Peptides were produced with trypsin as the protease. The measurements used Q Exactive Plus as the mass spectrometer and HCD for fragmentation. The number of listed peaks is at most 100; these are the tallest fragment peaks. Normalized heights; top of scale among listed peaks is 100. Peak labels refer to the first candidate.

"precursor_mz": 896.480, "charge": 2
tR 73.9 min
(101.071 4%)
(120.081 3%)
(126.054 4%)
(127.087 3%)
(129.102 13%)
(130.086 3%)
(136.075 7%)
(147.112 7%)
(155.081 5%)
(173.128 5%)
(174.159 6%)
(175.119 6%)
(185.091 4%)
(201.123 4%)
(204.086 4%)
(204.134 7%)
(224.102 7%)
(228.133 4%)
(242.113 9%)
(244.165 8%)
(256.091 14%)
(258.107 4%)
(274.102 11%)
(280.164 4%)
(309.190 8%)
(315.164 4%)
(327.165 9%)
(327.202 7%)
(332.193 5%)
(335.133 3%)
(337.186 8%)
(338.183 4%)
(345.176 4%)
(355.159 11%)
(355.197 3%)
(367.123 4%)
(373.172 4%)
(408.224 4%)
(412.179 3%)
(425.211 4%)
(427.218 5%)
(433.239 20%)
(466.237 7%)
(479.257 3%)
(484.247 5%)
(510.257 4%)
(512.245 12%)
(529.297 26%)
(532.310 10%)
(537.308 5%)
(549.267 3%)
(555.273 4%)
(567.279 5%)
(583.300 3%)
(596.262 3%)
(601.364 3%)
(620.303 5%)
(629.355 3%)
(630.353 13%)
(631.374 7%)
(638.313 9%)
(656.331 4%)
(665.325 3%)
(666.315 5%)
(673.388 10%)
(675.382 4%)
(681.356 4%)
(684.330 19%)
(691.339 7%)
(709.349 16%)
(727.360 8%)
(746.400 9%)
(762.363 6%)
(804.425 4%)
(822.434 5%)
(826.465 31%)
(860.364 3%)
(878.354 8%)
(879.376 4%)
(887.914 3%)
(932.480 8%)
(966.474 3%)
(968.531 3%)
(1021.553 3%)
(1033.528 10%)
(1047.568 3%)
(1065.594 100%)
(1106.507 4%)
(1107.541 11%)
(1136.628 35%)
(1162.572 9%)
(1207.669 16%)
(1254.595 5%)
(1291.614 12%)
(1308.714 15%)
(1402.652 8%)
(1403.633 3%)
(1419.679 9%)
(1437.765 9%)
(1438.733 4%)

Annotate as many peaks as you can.
- 147.112: y1
- 244.165: y2
- 529.297: y5
- 630.353: y6
- 826.465: y8
- 968.531: y10
- 1065.594: y11
- 1136.628: y12
- 1207.669: y13
- 1308.714: y14
- 1437.765: y15
- 155.081: b2
- 242.113: b3
- 355.197: b4
- 656.331: b7
- 727.360: b8
- 129.102: y1-H2O
- 130.086: y1-NH3
- 327.202: y3-H2O
- 224.102: b3-H2O
- 337.186: b4-H2O
- 567.279: b6-H2O
- 638.313: b7-H2O
- 709.349: b8-H2O
- 127.087: a2
- 173.128: int(SI-CO)
- 185.091: int(PS)
- 201.123: int(SI)
- 373.172: int(ETAA)
- 427.218: int(PSIE)

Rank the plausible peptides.
- GPSIETAAPAAPVTPSTPK [0.99]

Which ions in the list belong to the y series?
y1, y2, y5, y6, y8, y10, y11, y12, y13, y14 and y15.

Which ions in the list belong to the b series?
b2, b3, b4, b7 and b8.